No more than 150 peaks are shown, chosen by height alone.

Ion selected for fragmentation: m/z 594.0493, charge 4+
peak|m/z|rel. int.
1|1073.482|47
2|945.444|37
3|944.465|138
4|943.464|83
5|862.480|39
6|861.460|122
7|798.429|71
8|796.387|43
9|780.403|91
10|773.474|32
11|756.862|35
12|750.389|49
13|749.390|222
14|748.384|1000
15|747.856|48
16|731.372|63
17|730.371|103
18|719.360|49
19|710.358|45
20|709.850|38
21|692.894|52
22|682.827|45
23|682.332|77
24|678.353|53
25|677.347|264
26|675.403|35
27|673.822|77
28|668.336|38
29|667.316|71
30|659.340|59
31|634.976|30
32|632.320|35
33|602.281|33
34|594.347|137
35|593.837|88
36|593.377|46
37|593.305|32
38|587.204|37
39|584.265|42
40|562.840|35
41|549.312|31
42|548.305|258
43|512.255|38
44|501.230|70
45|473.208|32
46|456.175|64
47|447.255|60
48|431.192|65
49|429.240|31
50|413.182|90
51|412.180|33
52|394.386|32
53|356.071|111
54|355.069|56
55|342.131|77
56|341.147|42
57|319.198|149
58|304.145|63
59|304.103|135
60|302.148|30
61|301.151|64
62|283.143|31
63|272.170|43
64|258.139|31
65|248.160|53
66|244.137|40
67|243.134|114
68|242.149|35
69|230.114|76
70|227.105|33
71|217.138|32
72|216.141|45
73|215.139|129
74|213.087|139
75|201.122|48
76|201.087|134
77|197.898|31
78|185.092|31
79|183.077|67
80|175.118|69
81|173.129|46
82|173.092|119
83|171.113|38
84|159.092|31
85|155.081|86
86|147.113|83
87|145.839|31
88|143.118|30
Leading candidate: EAFTVHLKPDENMIAETQATK
Confidence: very high
Formula: C103H165N27O35S | Calculated monoisotopic mass: 2372.1682 Da | Mass error: -0.0 ppm | Cleavages seen: 9 of 20 | Source protein: FRAS1-related extracellular matrix protein 2 (FREM2, F1MFH3) | Position in protein: 2335-2355 | Taxon: Bos taurus | Order taken from the database: E1-A2, F3-M13
Peaks accounted for:
147.113: y1
173.092: a2
173.129: internal TV-CO
183.077: b2-H2O
185.092: internal PD-CO
201.087: b2
201.122: internal TV
213.087: internal PD
230.114: internal TQ
248.160: y2
301.151: internal TQA
319.198: y3
342.131: internal PDE
429.240: y4-H2O
431.192: b4-H2O
447.255: y4
456.175: internal PDEN
548.305: y5
549.312: y5 M+1
659.340: y6-H2O
667.316: b6-H2O
677.347: y6
678.353: y6 M+1
682.332: b12-H2O²⁺
682.827: b12-H2O²⁺ M+1
730.371: y7-H2O
731.372: y7-H2O M+1
747.856: b13-H2O²⁺
748.384: y7
749.390: y7 M+1
750.389: y7 M+2
756.862: b13²⁺
780.403: b7-H2O
861.460: y8

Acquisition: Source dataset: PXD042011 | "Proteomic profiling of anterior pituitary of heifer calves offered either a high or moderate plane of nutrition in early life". organism=Bos taurus. Conditions of this sample: material: anterior pituitary; treatment: high plane of nutrition; time: 21 weeks of age. Protease for the digest: trypsin. Setup: Q Exactive HF, HCD.